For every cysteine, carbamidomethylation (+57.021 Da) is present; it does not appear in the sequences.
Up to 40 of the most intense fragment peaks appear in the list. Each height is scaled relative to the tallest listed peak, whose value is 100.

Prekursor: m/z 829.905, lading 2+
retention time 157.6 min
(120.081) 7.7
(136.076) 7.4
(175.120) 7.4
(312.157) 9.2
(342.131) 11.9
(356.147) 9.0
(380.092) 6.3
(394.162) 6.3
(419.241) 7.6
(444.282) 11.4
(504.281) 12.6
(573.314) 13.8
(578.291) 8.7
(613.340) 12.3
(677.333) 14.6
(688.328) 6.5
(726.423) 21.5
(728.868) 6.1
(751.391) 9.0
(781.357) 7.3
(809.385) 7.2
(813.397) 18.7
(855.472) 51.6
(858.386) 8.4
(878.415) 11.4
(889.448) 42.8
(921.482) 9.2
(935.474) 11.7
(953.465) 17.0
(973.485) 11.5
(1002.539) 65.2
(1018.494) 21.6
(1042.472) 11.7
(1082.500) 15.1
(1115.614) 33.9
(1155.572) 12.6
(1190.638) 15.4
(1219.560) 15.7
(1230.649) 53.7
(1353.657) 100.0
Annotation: 120.081 (Imm-F), 175.120 (y1+), 342.131 (PED internal), 419.241 (y7-H2O++), 613.340 (y5+), 726.423 (y6+), 728.868 (y12++), 855.472 (y7+), 1002.539 (y8+), 1115.614 (y9+), 1230.649 (y10+)
Possible identities:
* DSPEDLFELHSTLR, probability 99%
Modifications: none
Molecular formula: C72H111N19O26
Calculated monoisotopic mass: 1657.7948 Da
Intensity explained: 38%
Backbone bonds with an ion: 8 of 13
Species: Toxoplasma gondii
Neutral mass: 1657.795 Da
Residues whose order the peaks leave open: D1-S2, P3-E4, H10-L13

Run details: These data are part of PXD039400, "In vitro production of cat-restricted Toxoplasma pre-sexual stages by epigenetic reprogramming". Species listed for the study: Homo sapiens and Toxoplasma gondii RH. enzyme=trypsin. Instrument used: Q Exactive HF.